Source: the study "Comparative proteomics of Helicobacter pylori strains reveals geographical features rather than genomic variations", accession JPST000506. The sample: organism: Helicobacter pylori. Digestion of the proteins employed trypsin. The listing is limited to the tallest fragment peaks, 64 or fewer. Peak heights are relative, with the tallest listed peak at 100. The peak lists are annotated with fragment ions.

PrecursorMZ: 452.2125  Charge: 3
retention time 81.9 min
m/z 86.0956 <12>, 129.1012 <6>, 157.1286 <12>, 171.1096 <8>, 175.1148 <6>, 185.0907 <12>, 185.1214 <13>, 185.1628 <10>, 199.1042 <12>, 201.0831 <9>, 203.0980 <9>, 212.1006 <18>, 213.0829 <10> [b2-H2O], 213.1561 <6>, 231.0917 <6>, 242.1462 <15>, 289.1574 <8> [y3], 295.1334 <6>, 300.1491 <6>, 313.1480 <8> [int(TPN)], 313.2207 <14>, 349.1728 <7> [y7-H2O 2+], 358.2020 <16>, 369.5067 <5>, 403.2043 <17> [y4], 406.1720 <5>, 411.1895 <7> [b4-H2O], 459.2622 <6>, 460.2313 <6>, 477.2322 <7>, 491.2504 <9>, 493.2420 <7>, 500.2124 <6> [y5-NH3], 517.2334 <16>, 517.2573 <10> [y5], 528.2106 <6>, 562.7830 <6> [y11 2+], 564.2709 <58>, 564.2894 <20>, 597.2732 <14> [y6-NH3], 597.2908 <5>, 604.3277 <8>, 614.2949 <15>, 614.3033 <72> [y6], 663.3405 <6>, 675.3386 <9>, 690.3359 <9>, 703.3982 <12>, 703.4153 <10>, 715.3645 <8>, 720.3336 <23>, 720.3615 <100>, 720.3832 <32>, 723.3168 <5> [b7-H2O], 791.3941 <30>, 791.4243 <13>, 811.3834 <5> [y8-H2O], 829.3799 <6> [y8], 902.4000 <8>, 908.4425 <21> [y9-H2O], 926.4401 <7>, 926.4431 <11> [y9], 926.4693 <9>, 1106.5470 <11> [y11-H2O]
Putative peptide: ETPTPNTPNNGGR
Confidence: 0.99
Modifications: none; Monoisotopic mass: 1353.6273 Da; Cleavages seen: 7 of 12; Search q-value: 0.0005; Stretches of unproven order: E1-T2, P3-T4, N6-T7, G11-R13